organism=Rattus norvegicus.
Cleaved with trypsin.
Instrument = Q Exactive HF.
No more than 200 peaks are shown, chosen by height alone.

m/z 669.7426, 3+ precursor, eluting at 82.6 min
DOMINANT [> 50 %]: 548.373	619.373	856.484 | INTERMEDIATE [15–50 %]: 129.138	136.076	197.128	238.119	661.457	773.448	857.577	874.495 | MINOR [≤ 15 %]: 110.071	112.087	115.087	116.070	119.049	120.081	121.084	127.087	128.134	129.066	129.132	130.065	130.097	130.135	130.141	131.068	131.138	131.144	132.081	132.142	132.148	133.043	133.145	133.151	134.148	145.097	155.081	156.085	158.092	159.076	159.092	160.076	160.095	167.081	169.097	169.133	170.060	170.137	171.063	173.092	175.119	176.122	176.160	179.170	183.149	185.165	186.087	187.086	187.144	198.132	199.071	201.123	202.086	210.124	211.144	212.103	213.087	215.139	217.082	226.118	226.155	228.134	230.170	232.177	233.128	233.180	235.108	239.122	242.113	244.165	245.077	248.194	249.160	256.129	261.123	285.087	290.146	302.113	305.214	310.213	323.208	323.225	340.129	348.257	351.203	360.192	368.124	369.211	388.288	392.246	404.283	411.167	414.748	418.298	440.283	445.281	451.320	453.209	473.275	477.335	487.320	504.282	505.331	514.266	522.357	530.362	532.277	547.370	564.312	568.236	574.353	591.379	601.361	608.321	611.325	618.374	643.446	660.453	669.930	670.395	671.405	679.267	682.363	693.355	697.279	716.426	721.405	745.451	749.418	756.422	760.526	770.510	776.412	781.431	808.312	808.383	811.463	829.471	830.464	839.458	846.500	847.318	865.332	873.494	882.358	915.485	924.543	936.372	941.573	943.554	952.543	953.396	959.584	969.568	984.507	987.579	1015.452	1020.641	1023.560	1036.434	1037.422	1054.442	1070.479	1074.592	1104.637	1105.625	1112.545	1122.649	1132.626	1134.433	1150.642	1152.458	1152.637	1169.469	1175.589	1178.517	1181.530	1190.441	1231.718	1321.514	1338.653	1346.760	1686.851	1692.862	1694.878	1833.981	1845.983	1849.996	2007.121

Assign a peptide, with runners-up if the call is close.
{"(+304.21)-SLNPGTIYPVLPK(+304.21)": "99%"}

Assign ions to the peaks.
[(127.087, "int PG-CO"), (128.134, "reporter"), (129.132, "reporter"), (129.138, "reporter"), (130.135, "reporter"), (130.141, "reporter"), (131.138, "reporter"), (131.144, "reporter"), (132.142, "reporter"), (132.148, "reporter"), (133.145, "reporter"), (133.151, "reporter"), (134.148, "reporter"), (136.076, "immonium Y"), (155.081, "int PG"), (156.085, "int PG iso1"), (159.076, "int GT"), (169.133, "int PV-CO"), (170.137, "int PV-CO iso1"), (183.149, "int LP-CO"), (187.144, "int TI-CO"), (197.128, "int PV"), (198.132, "int PV iso1"), (211.144, "int LP"), (212.103, "int NP"), (215.139, "int TI"), (228.134, "int LN"), (233.128, "int YP-CO"), (238.119, "int PGT-H2O"), (239.122, "int PGT-H2O iso1"), (256.129, "int PGT"), (261.123, "int YP"), (305.214, "cleaved tag"), (310.213, "int PVL"), (360.192, "int YPV"), (369.211, "int PGTI"), (392.246, "b1"), (451.320, "y1"), (473.275, "int IYPV"), (477.335, "a2"), (487.320, "b2-H2O"), (505.331, "b2"), (530.362, "y2-H2O"), (532.277, "int PGTIY"), (548.373, "y2"), (591.379, "a3"), (601.361, "b3-H2O"), (619.373, "b3"), (643.446, "y3-H2O"), (661.457, "y3"), (716.426, "b4"), (745.451, "a5"), (756.422, "b5-NH3"), (760.526, "y4"), (773.448, "b5"), (846.500, "a6"), (856.484, "b6-H2O"), (857.577, "y5"), (874.495, "b6"), (959.584, "a7"), (969.568, "b7-H2O"), (987.579, "b7"), (1020.641, "y6"), (1122.649, "a8"), (1132.626, "b8-H2O"), (1150.642, "b8"), (1346.760, "b10")]

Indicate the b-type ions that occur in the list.
b1, b2, b3, b4, b5, b6, b7, b8 and b10.

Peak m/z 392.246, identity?
Peak m/z 392.246 -> b1: the first residue (S), charge 1+.

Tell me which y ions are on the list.
y1, y2, y3, y4, y5 and y6.